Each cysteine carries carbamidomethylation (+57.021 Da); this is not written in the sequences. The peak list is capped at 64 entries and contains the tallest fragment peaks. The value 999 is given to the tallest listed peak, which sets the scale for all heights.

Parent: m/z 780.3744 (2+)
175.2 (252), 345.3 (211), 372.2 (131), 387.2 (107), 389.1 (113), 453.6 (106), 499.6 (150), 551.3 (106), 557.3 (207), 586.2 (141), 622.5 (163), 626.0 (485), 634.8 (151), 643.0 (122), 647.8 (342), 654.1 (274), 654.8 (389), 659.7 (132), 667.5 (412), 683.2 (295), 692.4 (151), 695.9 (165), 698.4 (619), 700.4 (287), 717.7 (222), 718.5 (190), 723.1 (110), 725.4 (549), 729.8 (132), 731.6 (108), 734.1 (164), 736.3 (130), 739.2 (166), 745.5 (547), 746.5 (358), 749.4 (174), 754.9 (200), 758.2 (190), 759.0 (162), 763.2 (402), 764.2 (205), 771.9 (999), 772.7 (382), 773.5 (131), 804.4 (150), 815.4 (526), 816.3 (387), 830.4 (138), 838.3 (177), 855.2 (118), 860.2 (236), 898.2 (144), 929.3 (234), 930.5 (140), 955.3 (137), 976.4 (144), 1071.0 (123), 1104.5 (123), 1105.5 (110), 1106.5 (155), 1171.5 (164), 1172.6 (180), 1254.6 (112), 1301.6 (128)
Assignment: NQGREDDNIETIR 99%
Modifications: none | Chemical formula: C61H102N22O26 | Theoretical neutral mass: 1558.7336 Da | Share of listed intensity explained: 19% | Cleavages seen: 7 of 12 | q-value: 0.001 | Observed mass: 1558.734 Da
Assignments:
175.2: y1
745.5: y6
1104.5: y9
659.7: y11++
700.4: b6
815.4: b7
929.3: b8
1171.5: b10
1254.6: b11-H2O
557.3: a5
930.5: b8 isotope

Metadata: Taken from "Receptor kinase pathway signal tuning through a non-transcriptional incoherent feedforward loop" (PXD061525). Source species: Arabidopsis thaliana. Experimental condition: treatment: CLE45 peptide; material: roots; dose: 20 nM; time: 3 h treatment; extract: anti-GFP immunoprecipitate, gel lane 15-250 kDa. Protein digestion was performed with trypsin. Recorded on Orbitrap Fusion. Fragment masses are of low resolution, good to about 0.5 m/z.